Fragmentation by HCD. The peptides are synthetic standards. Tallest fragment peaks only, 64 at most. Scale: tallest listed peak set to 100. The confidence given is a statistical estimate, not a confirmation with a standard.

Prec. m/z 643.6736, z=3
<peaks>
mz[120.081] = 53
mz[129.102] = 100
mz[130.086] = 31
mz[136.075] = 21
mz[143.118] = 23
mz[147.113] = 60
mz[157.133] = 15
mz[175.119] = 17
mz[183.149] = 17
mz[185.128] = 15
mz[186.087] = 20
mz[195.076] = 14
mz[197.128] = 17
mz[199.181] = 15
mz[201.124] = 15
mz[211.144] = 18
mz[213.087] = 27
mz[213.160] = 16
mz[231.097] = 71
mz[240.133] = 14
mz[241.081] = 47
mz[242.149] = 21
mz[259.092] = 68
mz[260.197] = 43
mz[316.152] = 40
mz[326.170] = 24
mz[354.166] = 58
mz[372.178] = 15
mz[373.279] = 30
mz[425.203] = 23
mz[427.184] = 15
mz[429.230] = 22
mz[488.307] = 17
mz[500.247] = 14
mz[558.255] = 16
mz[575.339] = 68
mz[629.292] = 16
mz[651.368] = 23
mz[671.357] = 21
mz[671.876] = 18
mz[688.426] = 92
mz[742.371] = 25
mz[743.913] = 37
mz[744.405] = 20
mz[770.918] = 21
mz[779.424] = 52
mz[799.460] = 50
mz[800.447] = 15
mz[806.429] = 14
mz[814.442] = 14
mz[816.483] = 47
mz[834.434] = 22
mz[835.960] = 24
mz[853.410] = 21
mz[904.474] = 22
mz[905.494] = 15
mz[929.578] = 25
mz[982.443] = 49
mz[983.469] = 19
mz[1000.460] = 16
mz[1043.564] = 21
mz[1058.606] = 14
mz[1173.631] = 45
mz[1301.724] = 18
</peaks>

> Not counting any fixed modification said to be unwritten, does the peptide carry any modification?
No, there is none to report.

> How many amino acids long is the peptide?
17 residues.

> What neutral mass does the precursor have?
1927.999 Da, from (m/z − 1.00728) × 3.

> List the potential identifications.
#1 EELAGQKDELQLSDLLK | 90%

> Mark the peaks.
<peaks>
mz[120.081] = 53 ?
mz[129.102] = 100 y1-H2O+
mz[130.086] = 31 y1-NH3+
mz[136.075] = 21 ?
mz[143.118] = 23 ?
mz[147.113] = 60 y1+
mz[157.133] = 15 int LA-CO
mz[175.119] = 17 ?
mz[183.149] = 17 ?
mz[185.128] = 15 int LA
mz[186.087] = 20 int GQ
mz[195.076] = 14 ?
mz[197.128] = 17 ?
mz[199.181] = 15 ?
mz[201.124] = 15 int LS
mz[211.144] = 18 ?
mz[213.087] = 27 ?
mz[213.160] = 16 ?
mz[231.097] = 71 a2+
mz[240.133] = 14 ?
mz[241.081] = 47 b2-H2O+
mz[242.149] = 21 int LQ
mz[259.092] = 68 b2+
mz[260.197] = 43 y2+
mz[316.152] = 40 int LSD
mz[326.170] = 24 ?
mz[354.166] = 58 b3-H2O+
mz[372.178] = 15 b3+
mz[373.279] = 30 y3+
mz[425.203] = 23 b4-H2O+
mz[427.184] = 15 ?
mz[429.230] = 22 ?
mz[488.307] = 17 y4+
mz[500.247] = 14 ?
mz[558.255] = 16 ?
mz[575.339] = 68 y5+
mz[629.292] = 16 ?
mz[651.368] = 23 y11++
mz[671.357] = 21 ?
mz[671.876] = 18 ?
mz[688.426] = 92 y6+
mz[742.371] = 25 ?
mz[743.913] = 37 y13++
mz[744.405] = 20 ?
mz[770.918] = 21 y14-NH3++
mz[779.424] = 52 y14++
mz[799.460] = 50 y7-NH3+
mz[800.447] = 15 ?
mz[806.429] = 14 ?
mz[814.442] = 14 ?
mz[816.483] = 47 y7+
mz[834.434] = 22 ?
mz[835.960] = 24 y15++
mz[853.410] = 21 b8-H2O+
mz[904.474] = 22 ?
mz[905.494] = 15 ?
mz[929.578] = 25 y8+
mz[982.443] = 49 b9-H2O+
mz[983.469] = 19 ?
mz[1000.460] = 16 b9+
mz[1043.564] = 21 ?
mz[1058.606] = 14 y9+
mz[1173.631] = 45 y10+
mz[1301.724] = 18 y11+
</peaks>

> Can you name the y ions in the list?
y1, y2, y3, y4, y5, y6, y7, y8, y9, y10, y11, y13, y14 and y15.

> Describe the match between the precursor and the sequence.
The error is -5.8 ppm relative to the theoretical m/z of 643.6774.

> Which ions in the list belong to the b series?
b2, b3 and b9.

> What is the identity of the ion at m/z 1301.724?
The peak at m/z 1301.724 is the ion y11+, which here means the last 11 residues (KDELQLSDLLK), charge 1+.